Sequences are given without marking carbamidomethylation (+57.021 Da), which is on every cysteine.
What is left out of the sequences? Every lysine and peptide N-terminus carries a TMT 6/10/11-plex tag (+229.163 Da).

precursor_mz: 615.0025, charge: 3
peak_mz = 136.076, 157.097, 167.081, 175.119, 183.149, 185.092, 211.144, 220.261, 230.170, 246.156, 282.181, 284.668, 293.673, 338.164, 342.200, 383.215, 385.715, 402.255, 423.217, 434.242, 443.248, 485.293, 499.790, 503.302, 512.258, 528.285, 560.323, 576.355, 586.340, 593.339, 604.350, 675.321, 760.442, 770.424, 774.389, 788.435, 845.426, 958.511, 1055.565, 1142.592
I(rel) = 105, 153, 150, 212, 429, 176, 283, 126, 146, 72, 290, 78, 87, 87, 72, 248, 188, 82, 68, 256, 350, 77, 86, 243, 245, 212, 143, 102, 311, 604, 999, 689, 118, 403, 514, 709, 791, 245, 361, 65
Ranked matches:
* ATTTPSPLAVYEHAR, probability 0.99
Calculated mass: 1841.9839 Da; Cleavages seen: 13 of 14; Neutral mass: 1841.986 Da; Residues the ladder does not order: A1-T2
Interpreted peaks:
604.350 b4
845.426 y7
788.435 b6
675.321 y5
774.389 y6
183.149 int PL-CO
770.424 b6-H2O
1055.565 y9
586.340 b4-H2O
282.181 int PLA
211.144 int PL
383.215 y3
512.258 y4
958.511 y8
503.302 b3
175.119 y1
528.285 y9²⁺
185.092 int PS
157.097 int PS-CO
167.081 int PS-H2O
230.170 tag ion
760.442 a6
136.076 immonium Y
576.355 a4
338.164 y5²⁺
402.255 b2
485.293 b3-H2O
246.156 y2
423.217 y7²⁺
1142.592 y10

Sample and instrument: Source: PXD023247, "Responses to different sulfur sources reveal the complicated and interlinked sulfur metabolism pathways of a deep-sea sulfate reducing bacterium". The sample is from Oceanidesulfovibrio marinus. The sample: run type: fraction series; strain: CS1; material: cells. Enzyme used for proteolysis: trypsin. Instrument: Q Exactive Plus, HCD.